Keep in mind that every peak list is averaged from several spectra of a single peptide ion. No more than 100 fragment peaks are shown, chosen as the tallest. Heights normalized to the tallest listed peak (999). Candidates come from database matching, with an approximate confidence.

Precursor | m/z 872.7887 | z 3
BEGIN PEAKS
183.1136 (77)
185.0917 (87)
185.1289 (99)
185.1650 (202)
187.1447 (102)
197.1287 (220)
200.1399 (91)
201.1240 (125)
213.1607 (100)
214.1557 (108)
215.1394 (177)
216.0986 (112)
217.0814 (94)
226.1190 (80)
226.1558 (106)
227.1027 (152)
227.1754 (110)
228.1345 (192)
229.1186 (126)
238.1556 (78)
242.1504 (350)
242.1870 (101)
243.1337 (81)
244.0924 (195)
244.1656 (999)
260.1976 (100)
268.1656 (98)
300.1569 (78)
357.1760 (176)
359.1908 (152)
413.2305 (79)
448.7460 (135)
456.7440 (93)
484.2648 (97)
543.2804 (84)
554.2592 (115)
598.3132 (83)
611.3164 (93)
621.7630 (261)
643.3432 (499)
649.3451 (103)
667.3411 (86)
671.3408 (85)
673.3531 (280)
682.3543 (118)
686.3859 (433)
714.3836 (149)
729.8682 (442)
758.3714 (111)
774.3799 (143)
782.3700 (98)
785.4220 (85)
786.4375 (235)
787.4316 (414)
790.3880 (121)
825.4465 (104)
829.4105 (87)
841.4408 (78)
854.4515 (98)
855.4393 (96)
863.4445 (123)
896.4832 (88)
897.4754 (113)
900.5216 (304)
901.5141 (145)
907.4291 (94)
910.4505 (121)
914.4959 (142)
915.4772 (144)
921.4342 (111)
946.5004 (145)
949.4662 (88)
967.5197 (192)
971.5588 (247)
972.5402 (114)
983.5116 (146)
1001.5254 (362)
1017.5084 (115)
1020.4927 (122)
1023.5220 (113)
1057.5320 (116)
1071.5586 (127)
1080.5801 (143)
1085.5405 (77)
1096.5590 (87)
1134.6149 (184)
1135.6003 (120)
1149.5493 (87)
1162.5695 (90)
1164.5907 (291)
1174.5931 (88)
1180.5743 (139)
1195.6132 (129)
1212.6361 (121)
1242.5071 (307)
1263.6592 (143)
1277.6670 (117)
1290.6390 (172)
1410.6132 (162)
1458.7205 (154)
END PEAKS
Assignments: 244.1656 [y2 +PK] | 359.1908 [y3 +D] | 673.3531 [y6 +SNL] | 786.4375 [y7 +L] | 914.4959 [y8 +Q] | 1001.5254 [y9 +S] | 1164.5907 [y10 +Y] | 1277.6670 [y11 +L] | 825.4465 [b8] | 413.2305 [b8++] | 896.4832 [b9 +A] | 448.7460 [b9++] | 967.5197 [b10 +A] | 484.2648 [b10++] | 598.3132 [b12++ +LD] | 226.1558 [y2-H2O] | 897.4754 [y8-NH3] | 983.5116 [y9-H2O] | 268.1656 [b3-H2O] | 300.1569 [internal-ALD] | 554.2592 [internal-PEGQAA]
Best match: ATLKPEGQAALDQ(ox)LYSQLSNLDPK [99%]
Modifications: oxidation on Q13
Theoretical neutral mass: 2615.3443 Da
Cleavages seen: 12 of 23
Source protein: Outer membrane protein A (ompA, P0A910)
Position in protein: 228-251
Residues whose order the peaks leave open: A1-Q8, L11-D12, S19-L21, P23-K24

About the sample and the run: Organism(s): Escherichia coli. Fragmentation used: HCD.